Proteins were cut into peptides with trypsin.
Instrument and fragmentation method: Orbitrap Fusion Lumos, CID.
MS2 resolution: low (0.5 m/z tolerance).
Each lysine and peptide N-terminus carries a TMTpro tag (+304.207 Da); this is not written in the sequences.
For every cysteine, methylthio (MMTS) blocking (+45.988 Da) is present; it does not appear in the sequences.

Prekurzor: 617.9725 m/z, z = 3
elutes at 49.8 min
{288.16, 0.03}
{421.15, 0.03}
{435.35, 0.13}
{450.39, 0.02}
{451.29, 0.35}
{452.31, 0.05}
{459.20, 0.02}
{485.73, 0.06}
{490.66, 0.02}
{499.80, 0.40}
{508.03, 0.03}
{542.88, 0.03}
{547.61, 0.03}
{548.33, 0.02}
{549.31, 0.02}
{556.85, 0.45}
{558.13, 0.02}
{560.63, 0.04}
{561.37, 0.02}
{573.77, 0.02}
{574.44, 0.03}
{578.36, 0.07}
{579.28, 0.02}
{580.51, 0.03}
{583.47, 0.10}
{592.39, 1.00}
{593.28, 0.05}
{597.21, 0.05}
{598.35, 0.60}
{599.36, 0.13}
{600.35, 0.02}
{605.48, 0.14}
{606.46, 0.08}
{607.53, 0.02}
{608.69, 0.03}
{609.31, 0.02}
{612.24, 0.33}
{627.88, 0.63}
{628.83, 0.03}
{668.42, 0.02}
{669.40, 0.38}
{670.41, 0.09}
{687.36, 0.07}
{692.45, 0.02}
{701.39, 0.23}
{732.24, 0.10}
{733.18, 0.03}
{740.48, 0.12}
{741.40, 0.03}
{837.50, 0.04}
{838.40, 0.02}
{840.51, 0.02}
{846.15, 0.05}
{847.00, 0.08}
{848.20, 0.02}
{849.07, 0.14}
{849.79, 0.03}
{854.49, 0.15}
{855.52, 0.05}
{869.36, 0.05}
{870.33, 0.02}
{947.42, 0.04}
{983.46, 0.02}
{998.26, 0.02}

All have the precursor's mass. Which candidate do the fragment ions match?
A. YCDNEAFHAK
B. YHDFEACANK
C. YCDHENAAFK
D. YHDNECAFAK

Answer: C
The number of matched b and y ions is 6 for A, 5 for B, 17 for C and 8 for D.

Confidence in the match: almost certain
Annotated peaks: b4++ at 435.35 | y1 at 451.29 | y1 13C at 452.31 | b5++ at 499.80 | b6++ at 556.85 | b7-H2O++ at 583.47 | b7++ at 592.39 | y2 at 598.35 | y2 13C at 599.36 | p-H2O+++ at 612.24 | b8++ at 627.88 | y3 at 669.40 | y3 13C at 670.41 | b9++ at 701.39 | b3 at 732.24 | b3 13C at 733.18 | y4 at 740.48 | y4 13C at 741.40 | y5-NH3 at 837.50 | y5-NH3 13C at 838.40 | y5 at 854.49 | y5 13C at 855.52 | b4 at 869.36 | b4 13C at 870.33 | y6 at 983.46